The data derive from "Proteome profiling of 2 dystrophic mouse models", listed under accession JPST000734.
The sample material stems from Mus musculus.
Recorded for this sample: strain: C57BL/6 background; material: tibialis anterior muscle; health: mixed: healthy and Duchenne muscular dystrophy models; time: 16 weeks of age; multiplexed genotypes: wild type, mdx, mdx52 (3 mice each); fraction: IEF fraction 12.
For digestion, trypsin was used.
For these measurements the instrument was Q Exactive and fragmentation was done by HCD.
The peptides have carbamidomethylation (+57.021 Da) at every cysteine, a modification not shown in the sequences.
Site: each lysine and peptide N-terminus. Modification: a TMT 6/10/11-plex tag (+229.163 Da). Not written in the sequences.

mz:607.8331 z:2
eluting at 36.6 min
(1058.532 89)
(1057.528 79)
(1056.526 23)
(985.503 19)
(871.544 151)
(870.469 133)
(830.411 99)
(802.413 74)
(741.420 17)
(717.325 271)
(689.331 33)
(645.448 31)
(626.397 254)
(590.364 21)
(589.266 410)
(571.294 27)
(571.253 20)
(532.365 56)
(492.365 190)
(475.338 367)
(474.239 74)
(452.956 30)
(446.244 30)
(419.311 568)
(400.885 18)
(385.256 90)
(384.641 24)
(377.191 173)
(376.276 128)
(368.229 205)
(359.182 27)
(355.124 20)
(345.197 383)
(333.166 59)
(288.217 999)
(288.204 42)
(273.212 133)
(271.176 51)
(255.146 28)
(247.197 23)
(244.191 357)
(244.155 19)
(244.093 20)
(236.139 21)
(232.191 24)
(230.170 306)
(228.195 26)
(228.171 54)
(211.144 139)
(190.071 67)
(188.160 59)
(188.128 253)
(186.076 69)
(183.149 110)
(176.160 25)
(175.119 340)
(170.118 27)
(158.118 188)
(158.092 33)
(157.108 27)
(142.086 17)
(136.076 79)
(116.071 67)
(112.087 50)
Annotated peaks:
imm R-NH3: 112.09
y1-H2O: 157.11
y1-NH3: 158.09
y1: 175.12
cleaved tag: 230.17
y2-NH3: 271.18
y2: 288.20
b1: 345.20
y3-NH3: 368.23
y3: 385.26
a2: 446.24
b2: 474.24
b3-H2O: 571.25
b3: 589.27
y5: 626.40
a4: 689.33
b4: 717.33
y6: 741.42
a5: 802.41
b5: 830.41
y7: 870.47
Plausible peptides:
1) DEDQLPLR: 99%
Molecular formula: C49[13C]4H88N13[15N]O18; Theoretical neutral mass: 1213.6506 Da; Precursor mass error: +0.9 ppm; Bonds covered: 7 of 7; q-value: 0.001; Species: Mus musculus; Observed mass: 1213.652 Da